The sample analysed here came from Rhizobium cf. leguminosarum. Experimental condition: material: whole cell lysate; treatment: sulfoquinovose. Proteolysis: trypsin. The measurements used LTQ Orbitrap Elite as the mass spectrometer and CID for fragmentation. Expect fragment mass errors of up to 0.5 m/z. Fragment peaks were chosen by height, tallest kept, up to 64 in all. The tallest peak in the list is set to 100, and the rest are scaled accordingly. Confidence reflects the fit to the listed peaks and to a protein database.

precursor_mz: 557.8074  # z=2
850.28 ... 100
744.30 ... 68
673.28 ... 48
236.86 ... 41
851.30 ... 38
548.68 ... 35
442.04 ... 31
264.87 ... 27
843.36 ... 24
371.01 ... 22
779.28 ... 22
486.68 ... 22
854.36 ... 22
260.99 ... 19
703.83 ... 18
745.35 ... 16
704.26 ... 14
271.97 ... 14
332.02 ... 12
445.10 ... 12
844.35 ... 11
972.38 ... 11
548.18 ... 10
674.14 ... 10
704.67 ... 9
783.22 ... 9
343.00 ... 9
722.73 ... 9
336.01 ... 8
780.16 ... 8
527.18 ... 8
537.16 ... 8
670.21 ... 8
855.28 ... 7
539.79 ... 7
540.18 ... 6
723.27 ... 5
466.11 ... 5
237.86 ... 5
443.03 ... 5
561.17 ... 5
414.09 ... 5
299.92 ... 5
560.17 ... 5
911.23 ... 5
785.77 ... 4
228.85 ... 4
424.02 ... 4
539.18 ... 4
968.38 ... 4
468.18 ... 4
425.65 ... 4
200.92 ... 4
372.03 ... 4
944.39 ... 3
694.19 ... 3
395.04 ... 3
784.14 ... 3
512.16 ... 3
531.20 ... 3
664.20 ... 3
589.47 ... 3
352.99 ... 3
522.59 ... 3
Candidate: AAEVALDLAGGK
Certainty: 0.99
Lower-ranked matches: nothing close
Elemental formula: C48H83N13O17
Calculated monoisotopic mass: 1113.6030 Da
Precursor mass error: -2.5 ppm
Explained intensity: 54%
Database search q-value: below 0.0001
Assignments:
y3: 260.99
b3: 271.97
y4: 332.02
a4: 343.00
b4-18: 352.99
b4: 371.01
b4 M+1: 372.03
a5: 414.09
b5-18: 424.02
b5: 442.04
b5 M+1: 443.03
y5: 445.10
y10^2: 486.68
a6: 527.18
b6-18: 537.16
p-18^2: 548.68
y6: 560.17
b7: 670.21
y7: 673.28
y7 M+1: 674.14
y8: 744.30
y8 M+1: 745.35
b8: 783.22
b8 M+1: 784.14
y9: 843.36
y9 M+1: 844.35
b9: 854.36
b9 M+1: 855.28
b10: 911.23
b11: 968.38
y10: 972.38